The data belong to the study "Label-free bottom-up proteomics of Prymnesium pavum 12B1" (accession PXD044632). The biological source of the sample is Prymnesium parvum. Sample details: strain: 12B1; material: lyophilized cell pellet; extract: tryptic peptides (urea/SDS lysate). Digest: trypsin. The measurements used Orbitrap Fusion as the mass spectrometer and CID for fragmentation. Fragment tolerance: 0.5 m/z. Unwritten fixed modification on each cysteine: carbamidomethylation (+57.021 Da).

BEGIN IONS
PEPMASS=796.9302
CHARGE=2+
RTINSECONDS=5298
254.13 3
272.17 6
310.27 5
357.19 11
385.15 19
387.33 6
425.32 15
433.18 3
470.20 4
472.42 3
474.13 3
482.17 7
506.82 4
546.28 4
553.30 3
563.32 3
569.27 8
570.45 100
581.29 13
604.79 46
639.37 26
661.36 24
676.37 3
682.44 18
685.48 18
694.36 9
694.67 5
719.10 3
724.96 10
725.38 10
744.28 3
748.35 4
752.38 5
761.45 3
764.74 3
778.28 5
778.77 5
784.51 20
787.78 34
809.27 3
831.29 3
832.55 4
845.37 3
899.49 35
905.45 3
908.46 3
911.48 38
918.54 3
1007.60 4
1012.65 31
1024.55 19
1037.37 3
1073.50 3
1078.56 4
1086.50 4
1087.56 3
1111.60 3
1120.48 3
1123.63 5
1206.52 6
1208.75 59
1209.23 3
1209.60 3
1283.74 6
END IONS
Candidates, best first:
#1 (+27.99)-QDLPVIDVDPAVKR, 90%
Calculated monoisotopic mass: 1591.8570 Da | Intensity explained: 63% | Bonds covered: 10 of 13 | From protein: Transketolase (AB1Y20_001619, A0AB34K965) | Location: 561-574 | Organism: Prymnesium parvum | Residues the ladder does not order: A11-R14
Fragment ions:
- 254.13: b2-H2O
- 272.17: b2
- 357.19: a3
- 385.15: b3
- 482.17: b4
- 506.82: y9 2+
- 563.32: b5-H2O
- 570.45: y5
- 581.29: b5
- 604.79: y11 2+
- 661.36: y12 2+
- 676.37: b6-H2O
- 685.48: y6
- 694.36: b6
- 719.10: y13 2+
- 784.51: y7
- 787.78: precursor-H2O 2+
- 899.49: y8
- 908.46: b8
- 1012.65: y9
- 1111.60: y10
- 1120.48: b10
- 1208.75: y11